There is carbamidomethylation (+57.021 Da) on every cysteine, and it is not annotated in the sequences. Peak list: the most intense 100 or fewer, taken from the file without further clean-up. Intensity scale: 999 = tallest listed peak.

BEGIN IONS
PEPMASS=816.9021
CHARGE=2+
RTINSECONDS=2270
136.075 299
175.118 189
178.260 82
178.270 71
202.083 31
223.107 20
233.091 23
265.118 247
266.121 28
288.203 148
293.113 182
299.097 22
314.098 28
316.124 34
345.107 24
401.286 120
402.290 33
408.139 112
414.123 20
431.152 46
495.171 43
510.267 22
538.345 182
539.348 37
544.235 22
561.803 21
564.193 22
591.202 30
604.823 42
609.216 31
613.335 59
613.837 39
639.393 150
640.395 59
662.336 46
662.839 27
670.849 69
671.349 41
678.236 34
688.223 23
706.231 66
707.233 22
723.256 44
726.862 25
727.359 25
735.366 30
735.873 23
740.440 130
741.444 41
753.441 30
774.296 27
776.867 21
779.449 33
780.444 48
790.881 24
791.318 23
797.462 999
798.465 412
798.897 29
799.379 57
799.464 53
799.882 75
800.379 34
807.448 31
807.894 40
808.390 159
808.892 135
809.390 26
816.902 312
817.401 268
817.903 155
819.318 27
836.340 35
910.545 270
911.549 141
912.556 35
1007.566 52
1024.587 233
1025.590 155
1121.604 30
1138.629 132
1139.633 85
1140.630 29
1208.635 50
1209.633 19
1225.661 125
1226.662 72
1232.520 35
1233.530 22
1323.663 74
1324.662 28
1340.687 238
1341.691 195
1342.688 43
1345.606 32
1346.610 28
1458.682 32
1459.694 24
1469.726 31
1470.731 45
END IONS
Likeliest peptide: YEDSNNLGTTHLLR
ID confidence: 99%
Molecular formula: C69H109N21O25
Calculated monoisotopic mass: 1631.7903 Da
Backbone bonds with an ion: 13 of 13
Measured neutral mass: 1631.790 Da
Residues the ladder does not order: none
Labelled peaks: y7 at 797.462; y7 13C at 798.465; prec++ at 816.902; Imm-Y at 136.075; y8 at 910.545; prec++ 13C at 817.401; a2 at 265.118; y12 at 1340.687; y9 at 1024.587; y12 13C at 1341.691; y1 at 175.118; y4 at 538.345; b2 at 293.113; prec-NH3++ at 808.390; prec++ 13C2 at 817.903; y9 13C at 1025.590; y5 at 639.393; y2 at 288.203; y8 13C at 911.549; prec-NH3++ 13C at 808.892; y10 at 1138.629; y6 at 740.440; y11 at 1225.661; y3 at 401.286; b3 at 408.139; y10 13C at 1139.633; y12-NH3 at 1323.663; y11 13C at 1226.662; y12++ at 670.849; b6-NH3 at 706.231; y11++ at 613.335; y5 13C at 640.395; y7 13C2 at 799.464; y9-NH3 at 1007.566; y11-NH3 at 1208.635; y12-NH3++ at 662.336; int. DSNN at 431.152; y13 13C at 1470.731; b6 at 723.256; b4 at 495.171; y12 13C2 at 1342.688; y11-NH3++ at 604.823; y12++ 13C at 671.349; y6 13C at 741.444; prec-H2O++ at 807.894; y11++ 13C at 613.837; y4 13C at 539.348; y8 13C2 at 912.556; b11 at 1232.520; b7 at 836.340; int. SNN at 316.124; y7-H2O at 779.449; y3 13C at 402.290; b13 at 1458.682; b12 at 1345.606; b5 at 609.216; int. SN at 202.083; y13 at 1469.726; b5-H2O at 591.202; y13++ at 735.366; y10-NH3 at 1121.604; y10 13C2 at 1140.630; a2 13C at 266.121; y12-NH3 13C at 1324.662; b12 13C at 1346.610; y12-NH3++ 13C at 662.839; b7-NH3 at 819.318; prec-NH3++ 13C2 at 809.390; y13-NH3++ at 726.862; y13-NH3++ 13C at 727.359; b13 13C at 1459.694; y13++ 13C at 735.873; b11 13C at 1233.530; b6-NH3 13C at 707.233; y11-NH3 13C at 1209.633

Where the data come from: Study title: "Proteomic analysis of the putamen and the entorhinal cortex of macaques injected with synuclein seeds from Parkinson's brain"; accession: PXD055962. Recorded for this sample: organism: Papio (baboon). The protease here was trypsin. How were the spectra acquired? On Orbitrap Fusion Lumos, using HCD.